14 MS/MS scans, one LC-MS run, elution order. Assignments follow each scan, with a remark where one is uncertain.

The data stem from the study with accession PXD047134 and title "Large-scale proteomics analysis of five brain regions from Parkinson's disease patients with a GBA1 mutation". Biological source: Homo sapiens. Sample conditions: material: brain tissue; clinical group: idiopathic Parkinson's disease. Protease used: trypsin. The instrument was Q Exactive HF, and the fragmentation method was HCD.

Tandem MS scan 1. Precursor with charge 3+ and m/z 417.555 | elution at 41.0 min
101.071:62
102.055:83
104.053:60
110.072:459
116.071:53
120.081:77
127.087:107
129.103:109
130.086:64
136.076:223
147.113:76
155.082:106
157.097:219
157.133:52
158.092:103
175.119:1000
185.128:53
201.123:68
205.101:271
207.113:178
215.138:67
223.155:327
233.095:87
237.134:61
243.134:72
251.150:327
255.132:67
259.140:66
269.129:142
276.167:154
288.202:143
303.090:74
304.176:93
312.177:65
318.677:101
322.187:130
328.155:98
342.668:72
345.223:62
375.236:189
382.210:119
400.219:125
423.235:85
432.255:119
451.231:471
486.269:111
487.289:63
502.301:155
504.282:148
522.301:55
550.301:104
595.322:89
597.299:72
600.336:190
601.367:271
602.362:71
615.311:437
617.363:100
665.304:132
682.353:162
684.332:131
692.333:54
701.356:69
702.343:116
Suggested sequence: HIAEVS(-18.01)QEVTR, 75%; else HIAEVSQE(-18.01)VTR, 10%
Precursor neutral mass: 1249.643 Da
Peak labels (first sequence): 101.071 Imm-Q, 102.055 Imm-E, 110.072 Imm-H, 157.133 internal IA-28, 158.092 y1-17, 175.119 y1, 185.128 internal IA, 201.123 internal VT, 223.155 a2, 251.150 b2, 259.140 y2-17, 276.167 y2, 304.176 b3-18, 322.187 b3, 342.668 y6-17^2, 375.236 y3, 423.235 a4, 451.231 b4, 486.269 y4-18, 504.282 y4, 522.301 a5, 550.301 b5, 615.311 y5-17, 684.332 y6-17, 701.356 y6

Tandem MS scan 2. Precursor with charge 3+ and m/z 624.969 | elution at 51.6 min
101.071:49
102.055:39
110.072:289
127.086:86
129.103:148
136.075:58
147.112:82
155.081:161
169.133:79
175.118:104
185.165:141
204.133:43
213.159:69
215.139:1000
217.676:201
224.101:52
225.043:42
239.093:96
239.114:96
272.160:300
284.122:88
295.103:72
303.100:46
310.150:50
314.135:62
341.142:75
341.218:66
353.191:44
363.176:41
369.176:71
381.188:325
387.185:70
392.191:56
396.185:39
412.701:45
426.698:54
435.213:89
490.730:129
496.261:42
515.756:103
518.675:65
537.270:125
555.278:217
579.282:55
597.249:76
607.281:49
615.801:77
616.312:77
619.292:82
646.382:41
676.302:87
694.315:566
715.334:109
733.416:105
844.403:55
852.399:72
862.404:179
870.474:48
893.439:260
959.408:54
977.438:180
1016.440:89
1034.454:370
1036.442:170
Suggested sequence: N(+0.98)RSDIGAHQPGMSLSSSK, 55%
Precursor neutral mass: 1871.885 Da
Peak labels: 101.071 Imm-Q, 110.072 Imm-H, 129.103 y1-18, 147.112 y1, 314.135 b6-17^2, 426.698 b8^2, 490.730 b9^2, 619.292 p-17^3, 715.334 b7, 852.399 b8, 893.439 y9

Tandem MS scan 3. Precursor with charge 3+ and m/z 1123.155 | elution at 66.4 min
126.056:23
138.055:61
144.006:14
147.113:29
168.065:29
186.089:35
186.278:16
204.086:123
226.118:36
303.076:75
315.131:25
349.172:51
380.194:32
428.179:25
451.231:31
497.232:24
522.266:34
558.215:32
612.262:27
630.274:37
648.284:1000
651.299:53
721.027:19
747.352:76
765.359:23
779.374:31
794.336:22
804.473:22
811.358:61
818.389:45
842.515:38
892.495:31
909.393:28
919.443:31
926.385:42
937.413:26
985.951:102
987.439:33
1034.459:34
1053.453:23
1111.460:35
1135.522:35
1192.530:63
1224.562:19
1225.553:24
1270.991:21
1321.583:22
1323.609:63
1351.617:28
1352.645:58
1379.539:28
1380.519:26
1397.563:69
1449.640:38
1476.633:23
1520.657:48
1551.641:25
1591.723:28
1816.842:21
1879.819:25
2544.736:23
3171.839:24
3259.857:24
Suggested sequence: NAEQN(+0.98)GPVDGQGDNPGPQAAEQGTDTAVPSDSDK, 95%
Precursor neutral mass: 3366.443 Da; Residues whose order the peaks leave open: N1-A2, Q4-N5, G6-V8, G10-Q11, G12-N14, P17-Q18, E21-Q22, P29-D31, S32-D33
Peak labels: 147.113 y1, 186.089 b2, 226.118 internal PQ, 315.131 b3, 349.172 y3, 380.194 internal PGPQ, 451.231 internal PGPQA, 497.232 internal PVDGQ, 522.266 internal PGPQAA, 558.215 b5, 630.274 y6-18, 648.284 y6, 747.352 y7, 794.336 b8-17, 811.358 b8, 818.389 y8, 919.443 y9, 926.385 b9, 937.413 y19^2, 985.951 y20^2, 1034.459 y10, 1111.460 b11, 1135.522 y11, 1192.530 y12, 1379.539 b14-18, 1380.519 b14-17, 1397.563 b14, 1449.640 y14, 1520.657 y15, 1551.641 b16, 1591.723 y16, 1816.842 y18

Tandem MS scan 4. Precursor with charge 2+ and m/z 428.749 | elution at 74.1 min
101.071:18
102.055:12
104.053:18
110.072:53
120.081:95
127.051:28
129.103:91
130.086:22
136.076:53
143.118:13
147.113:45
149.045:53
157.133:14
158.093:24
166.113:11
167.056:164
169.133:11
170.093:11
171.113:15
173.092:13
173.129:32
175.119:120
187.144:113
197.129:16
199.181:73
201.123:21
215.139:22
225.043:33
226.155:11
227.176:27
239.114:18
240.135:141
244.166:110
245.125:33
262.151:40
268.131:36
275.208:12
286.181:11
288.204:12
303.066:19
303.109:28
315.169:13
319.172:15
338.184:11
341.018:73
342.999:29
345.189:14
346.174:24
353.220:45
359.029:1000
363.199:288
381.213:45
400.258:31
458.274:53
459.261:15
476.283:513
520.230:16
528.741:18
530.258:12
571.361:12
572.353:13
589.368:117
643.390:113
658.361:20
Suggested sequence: D(-18.01)GLILTSR, 85%
Precursor neutral mass: 855.483 Da; Residues whose order the peaks leave open: D1-L3
Peak labels: 127.051 a2, 158.093 y1-17, 175.119 y1, 240.135 a3, 245.125 y2-17, 262.151 y2, 268.131 b3, 286.181 y5-18^2, 345.189 y3-18, 346.174 y3-17, 353.220 a4, 363.199 y3, 381.213 b4, 458.274 y4-18, 459.261 y4-17, 476.283 y4, 571.361 y5-18, 589.368 y5

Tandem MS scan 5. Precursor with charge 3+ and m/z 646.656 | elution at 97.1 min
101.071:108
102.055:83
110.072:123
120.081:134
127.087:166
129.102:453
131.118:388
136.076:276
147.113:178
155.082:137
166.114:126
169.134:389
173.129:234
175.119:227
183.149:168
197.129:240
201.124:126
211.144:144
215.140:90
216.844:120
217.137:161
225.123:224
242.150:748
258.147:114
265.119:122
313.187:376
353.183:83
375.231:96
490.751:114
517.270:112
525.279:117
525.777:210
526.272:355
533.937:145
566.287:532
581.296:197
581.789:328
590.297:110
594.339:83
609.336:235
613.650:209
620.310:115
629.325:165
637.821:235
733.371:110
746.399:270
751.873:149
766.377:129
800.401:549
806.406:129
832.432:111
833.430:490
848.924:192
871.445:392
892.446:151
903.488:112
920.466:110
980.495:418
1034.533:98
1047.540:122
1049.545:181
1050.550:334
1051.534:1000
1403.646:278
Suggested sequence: GPSPPLN(+0.98)GNILSC(+57.02)SPDRR, 85%
Precursor neutral mass: 1936.946 Da; Residues whose order the peaks leave open: G1-P2, L6-N7, G8-D16
Peak labels: 127.087 a2, 155.082 b2, 166.114 y2^2, 175.119 y1, 526.272 y4-17, 566.287 y15^3, 637.821 y11^2, 751.873 y13^2, 800.401 y14^2, 848.924 y15^2, 892.446 y16^2

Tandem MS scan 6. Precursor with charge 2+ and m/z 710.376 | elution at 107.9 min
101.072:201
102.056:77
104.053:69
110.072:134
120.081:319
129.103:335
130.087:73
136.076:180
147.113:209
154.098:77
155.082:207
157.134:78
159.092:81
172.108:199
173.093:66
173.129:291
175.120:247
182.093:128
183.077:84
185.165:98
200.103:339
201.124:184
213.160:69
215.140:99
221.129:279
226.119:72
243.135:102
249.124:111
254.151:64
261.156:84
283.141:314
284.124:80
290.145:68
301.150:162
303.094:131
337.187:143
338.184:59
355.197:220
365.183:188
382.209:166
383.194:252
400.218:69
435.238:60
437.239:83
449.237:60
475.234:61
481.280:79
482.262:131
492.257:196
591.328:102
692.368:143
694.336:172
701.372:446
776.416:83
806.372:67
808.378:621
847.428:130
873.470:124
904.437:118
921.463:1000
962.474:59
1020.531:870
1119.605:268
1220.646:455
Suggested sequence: QATVVLNCVGPYR, 99%
Precursor neutral mass: 1418.737 Da; Residues whose order the peaks leave open: Q1-A2
Peak labels: 101.072 a1, 136.076 Imm-Y, 155.082 internal GP, 172.108 a2, 173.093 internal AT, 173.129 internal TV-28, 175.120 y1, 182.093 b2-18, 183.077 b2-17, 185.165 internal VL-28, 200.103 b2, 201.124 internal TV, 213.160 internal VL, 254.151 internal VGP, 283.141 b3-18, 284.124 b3-17, 301.150 b3, 338.184 y2, 382.209 b4-18, 383.194 b4-17, 400.218 b4, 435.238 y3, 475.234 y4-17, 481.280 b5-18, 482.262 b5-17, 492.257 y4, 591.328 y5, 694.336 y6, 701.372 p-18^2, 808.378 y7, 904.437 y8-17, 921.463 y8, 1020.531 y9, 1119.605 y10, 1220.646 y11

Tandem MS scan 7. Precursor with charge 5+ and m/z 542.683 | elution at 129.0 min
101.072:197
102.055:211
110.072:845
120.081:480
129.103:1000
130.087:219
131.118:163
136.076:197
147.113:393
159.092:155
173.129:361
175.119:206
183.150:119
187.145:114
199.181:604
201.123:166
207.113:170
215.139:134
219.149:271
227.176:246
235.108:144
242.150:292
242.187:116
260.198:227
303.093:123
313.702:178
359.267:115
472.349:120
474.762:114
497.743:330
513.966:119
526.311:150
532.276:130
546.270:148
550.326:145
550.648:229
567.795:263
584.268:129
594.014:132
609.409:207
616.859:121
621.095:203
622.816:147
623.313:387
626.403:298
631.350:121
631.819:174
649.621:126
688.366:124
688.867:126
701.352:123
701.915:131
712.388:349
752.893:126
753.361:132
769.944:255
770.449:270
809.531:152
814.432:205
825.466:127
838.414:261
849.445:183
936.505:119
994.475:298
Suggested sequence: LQQVMHAADPLEIQADVHWTHIR via the M+1 peak, 99%
Precursor neutral mass: 2708.379 Da (M+1 peak); Residues whose order the peaks leave open: L1-Q2, Q3-D9, T20-I22
Peak labels: 101.072 Imm-Q, 102.055 Imm-E, 110.072 Imm-H, 159.092 Imm-W, 175.119 y1, 242.150 b2, 474.762 y7^2, 497.743 b9^2, 526.311 y4, 532.276 y8^2, 546.270 b10^2, 567.795 y9^2, 622.816 y10-18^2, 623.313 y10-17^2, 631.819 y10^2, 688.366 y11^2, 688.867 y11^2 isotope, 712.388 y5, 752.893 y12^2, 849.445 y6, 994.475 b9

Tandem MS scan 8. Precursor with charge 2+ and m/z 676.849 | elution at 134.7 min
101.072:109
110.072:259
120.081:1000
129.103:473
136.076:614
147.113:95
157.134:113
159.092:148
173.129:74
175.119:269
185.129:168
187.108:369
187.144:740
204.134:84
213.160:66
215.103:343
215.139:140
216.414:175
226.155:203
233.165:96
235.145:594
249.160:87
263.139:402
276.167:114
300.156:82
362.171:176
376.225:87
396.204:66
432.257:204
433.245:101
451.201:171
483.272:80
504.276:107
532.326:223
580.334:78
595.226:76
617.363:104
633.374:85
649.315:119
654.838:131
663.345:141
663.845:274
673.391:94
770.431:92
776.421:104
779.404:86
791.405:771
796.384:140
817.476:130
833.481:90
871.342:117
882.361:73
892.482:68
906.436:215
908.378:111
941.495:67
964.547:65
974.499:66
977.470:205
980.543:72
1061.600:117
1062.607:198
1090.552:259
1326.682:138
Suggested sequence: YVLADPFN(+0.98)GISR, 90%
Precursor neutral mass: 1351.683 Da; Residues whose order the peaks leave open: Y1-V2, P6-N8, G9-S11
Peak labels: 120.081 Imm-F, 136.076 Imm-Y, 175.119 y1, 235.145 a2, 263.139 b2, 300.156 internal LAD, 376.225 b3, 396.204 y7^2, 432.257 y4, 791.405 y7, 906.436 y8, 977.470 y9, 1090.552 y10

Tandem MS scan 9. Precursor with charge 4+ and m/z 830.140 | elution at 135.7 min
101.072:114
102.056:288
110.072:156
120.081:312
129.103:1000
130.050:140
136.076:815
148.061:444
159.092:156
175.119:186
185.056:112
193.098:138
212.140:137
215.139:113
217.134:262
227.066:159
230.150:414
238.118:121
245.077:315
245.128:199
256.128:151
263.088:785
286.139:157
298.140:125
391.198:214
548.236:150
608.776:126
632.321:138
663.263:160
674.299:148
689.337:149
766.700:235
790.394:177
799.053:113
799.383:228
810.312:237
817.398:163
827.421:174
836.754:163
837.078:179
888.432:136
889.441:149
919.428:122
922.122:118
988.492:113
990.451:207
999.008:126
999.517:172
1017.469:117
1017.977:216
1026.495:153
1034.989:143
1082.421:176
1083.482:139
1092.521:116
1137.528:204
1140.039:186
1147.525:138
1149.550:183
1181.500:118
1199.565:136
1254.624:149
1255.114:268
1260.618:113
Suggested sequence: TKPFPWGDGNHTLFHN(+0.98)PHVNPLPTGYEDE, 45%; else TKPFPWGDGN(+0.98)HTLFHNPHVNPLPTGYEDE, 30%; else TKPFPWGDGNHTLFHNPHVN(+0.98)PLPTGYEDE, 5%
Precursor neutral mass: 3316.531 Da
Peak labels (first sequence): 102.056 Imm-E, 110.072 Imm-H, 120.081 Imm-F, 130.050 y1-18, 136.076 Imm-Y, 148.061 y1, 159.092 Imm-W, 212.140 b2-18, 230.150 b2, 238.118 internal PTG-18, 245.077 y2-18, 256.128 internal PTG, 263.088 y2, 548.236 internal PTGYE, 663.263 internal PTGYED, 766.700 b20^3, 799.053 b21^3, 799.383 b21^3 isotope, 810.312 y7, 836.754 b22^3, 990.451 y17^2, 1083.482 b10-17, 1092.521 b19^2, 1149.550 b20^2, 1254.624 b22^2

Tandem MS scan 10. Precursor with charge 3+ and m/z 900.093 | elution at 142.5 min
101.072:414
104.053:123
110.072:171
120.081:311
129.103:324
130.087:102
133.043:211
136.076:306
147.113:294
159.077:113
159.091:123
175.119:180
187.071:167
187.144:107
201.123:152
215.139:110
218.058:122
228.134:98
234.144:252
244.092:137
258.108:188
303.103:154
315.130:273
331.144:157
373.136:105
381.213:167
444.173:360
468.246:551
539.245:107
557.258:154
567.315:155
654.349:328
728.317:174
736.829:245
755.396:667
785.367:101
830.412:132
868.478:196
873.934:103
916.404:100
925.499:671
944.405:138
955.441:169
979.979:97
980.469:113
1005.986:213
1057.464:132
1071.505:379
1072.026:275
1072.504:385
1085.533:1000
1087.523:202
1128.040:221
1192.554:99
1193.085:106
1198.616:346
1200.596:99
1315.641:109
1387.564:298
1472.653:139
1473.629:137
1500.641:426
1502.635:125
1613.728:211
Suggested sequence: ADQELMTYSHD(-18.01)NIIC(+57.02)GITSVSFSK, 85%
Precursor neutral mass: 2697.257 Da; Residues whose order the peaks leave open: A1-D2, T7-Y8, H10-N12
Peak labels: 101.072 Imm-Q, 104.053 Imm-M, 110.072 Imm-H, 120.081 Imm-F, 129.103 y1-18, 130.087 y1-17, 133.043 Imm-C(cam), 136.076 Imm-Y, 147.113 y1, 159.077 a2, 187.071 b2, 187.144 internal IT-28, 215.139 internal IT, 218.058 internal C(+57.02)G, 228.134 internal NI, 234.144 y2, 244.092 internal DQ, 258.108 internal QE, 315.130 b3, 331.144 internal IC(+57.02)G, 373.136 internal DQE, 381.213 y3, 444.173 b4, 468.246 y4, 539.245 b5-18, 557.258 b5, 567.315 y5, 654.349 y6, 755.396 y7, 830.412 y15^2, 868.478 y8, 873.934 y16^2, 925.499 y9, 1005.986 y18^2, 1057.464 b19-18^2, 1071.505 y19^2, 1085.533 y10, 1128.040 y20^2, 1192.554 y21^2, 1198.616 y11, 1387.564 b12, 1472.653 a13, 1500.641 b13, 1613.728 b14

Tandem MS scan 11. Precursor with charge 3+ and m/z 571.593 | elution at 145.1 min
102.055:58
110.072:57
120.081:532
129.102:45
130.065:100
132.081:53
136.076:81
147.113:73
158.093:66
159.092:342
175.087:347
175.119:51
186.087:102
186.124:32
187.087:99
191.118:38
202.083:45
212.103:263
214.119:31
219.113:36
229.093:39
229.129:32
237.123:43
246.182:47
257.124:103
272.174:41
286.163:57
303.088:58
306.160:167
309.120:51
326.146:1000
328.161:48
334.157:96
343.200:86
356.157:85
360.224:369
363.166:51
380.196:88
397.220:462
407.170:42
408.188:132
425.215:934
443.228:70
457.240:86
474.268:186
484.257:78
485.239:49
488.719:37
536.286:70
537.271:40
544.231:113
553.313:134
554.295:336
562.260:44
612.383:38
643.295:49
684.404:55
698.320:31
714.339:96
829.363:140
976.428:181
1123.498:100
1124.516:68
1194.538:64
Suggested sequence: FWNAAFFDAVHCER, 99%
Precursor neutral mass: 1711.757 Da; Residues whose order the peaks leave open: F1-W2, N3-A4, C12-E13
Peak labels: 102.055 Imm-E, 110.072 Imm-H, 120.081 Imm-F, 158.093 y1-17, 159.092 Imm-W, 175.119 y1, 257.124 internal NAA, 306.160 a2, 334.157 b2, 407.170 y3, 488.719 y8^2, 544.231 y4, 562.260 y9^2, 643.295 y5, 714.339 y6, 829.363 y7, 976.428 y8, 1123.498 y9, 1194.538 y10

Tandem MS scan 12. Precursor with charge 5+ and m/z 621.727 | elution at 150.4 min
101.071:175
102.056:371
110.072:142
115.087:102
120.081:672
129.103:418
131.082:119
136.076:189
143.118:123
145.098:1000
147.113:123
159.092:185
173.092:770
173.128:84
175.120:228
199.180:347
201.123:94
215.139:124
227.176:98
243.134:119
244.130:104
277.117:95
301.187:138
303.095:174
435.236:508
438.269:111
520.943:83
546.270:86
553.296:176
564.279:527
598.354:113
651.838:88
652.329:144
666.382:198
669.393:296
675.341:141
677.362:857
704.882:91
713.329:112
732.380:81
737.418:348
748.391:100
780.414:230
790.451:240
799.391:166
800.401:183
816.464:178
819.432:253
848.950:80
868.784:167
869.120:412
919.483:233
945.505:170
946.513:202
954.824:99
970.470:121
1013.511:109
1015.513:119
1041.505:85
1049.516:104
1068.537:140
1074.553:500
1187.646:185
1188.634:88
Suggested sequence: TAASGIPYHSEVPVSLKEAVCEVALDYKK, 90%
Precursor neutral mass: 3103.599 Da; Residues whose order the peaks leave open: T1-A2, S4-I6, P7-V12, P13-L16, K17-V20, C21-V23, Y27-K28
Peak labels: 102.056 Imm-E, 110.072 Imm-H, 129.103 y1-18, 136.076 Imm-Y, 145.098 a2, 147.113 y1, 173.092 b2, 244.130 b3, 438.269 y3, 553.296 y4, 666.382 y5, 675.341 y12-18^2, 713.329 internal PYHSEV, 737.418 y6, 748.391 y13^2, 868.784 y23^3, 869.120 y23^3 isotope, 946.513 y17^2, 1068.537 y9

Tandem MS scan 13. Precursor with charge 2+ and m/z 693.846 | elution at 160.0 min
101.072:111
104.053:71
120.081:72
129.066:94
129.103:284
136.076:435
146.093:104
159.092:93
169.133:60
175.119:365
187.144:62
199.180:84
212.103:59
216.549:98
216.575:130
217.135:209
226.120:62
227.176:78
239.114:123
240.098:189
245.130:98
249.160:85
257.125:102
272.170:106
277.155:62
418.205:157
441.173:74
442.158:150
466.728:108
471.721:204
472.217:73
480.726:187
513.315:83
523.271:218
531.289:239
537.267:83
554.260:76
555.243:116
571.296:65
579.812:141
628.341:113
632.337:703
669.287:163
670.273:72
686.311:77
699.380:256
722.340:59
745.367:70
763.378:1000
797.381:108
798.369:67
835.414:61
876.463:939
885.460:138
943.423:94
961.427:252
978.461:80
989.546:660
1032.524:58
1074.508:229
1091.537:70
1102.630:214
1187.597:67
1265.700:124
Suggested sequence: QEPFWADLQPR, 90%
Precursor neutral mass: 1385.677 Da; Residues whose order the peaks leave open: Q1-P3, L8-Q9
Peak labels: 101.072 a1, 120.081 Imm-F, 159.092 Imm-W, 175.119 y1, 240.098 b2-18, 272.170 y2, 513.315 y4, 628.341 y5, 699.380 y6, 885.460 y7, 1032.524 y8

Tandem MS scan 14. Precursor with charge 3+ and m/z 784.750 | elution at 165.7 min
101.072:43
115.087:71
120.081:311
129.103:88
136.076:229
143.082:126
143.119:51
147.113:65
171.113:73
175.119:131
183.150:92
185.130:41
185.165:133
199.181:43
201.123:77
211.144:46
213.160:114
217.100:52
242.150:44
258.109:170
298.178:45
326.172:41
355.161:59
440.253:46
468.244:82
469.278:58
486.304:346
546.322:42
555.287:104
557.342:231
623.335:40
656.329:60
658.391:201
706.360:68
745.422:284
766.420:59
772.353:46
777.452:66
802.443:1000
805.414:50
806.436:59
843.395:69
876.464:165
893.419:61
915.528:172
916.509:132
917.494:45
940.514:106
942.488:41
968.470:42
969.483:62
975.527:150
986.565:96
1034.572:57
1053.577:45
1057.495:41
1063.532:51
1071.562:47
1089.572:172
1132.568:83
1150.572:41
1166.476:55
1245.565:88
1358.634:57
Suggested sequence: AADPISTFLFSICALGSTAPTLR, 99%
Precursor neutral mass: 2351.228 Da; Residues whose order the peaks leave open: S6-T7, F8-S11, P20-L22
Peak labels: 115.087 a2, 120.081 Imm-F, 143.082 b2, 143.119 internal LG-28, 171.113 internal LG, 175.119 y1, 183.150 internal PI-28, 185.130 internal AL, 201.123 internal IS, 211.144 internal PI, 217.100 internal IC, 242.150 internal ALG, 258.109 b3, 298.178 internal PIS, 326.172 internal DPI, 355.161 b4, 440.253 a5, 468.244 b5, 469.278 y4-17, 486.304 y4, 557.342 y5, 656.329 b7, 658.391 y6, 745.422 y7, 766.420 y15-18^2, 802.443 y8, 915.528 y9, 986.565 y10, 1071.562 y11-18, 1089.572 y11, 1132.568 b11-18, 1150.572 b11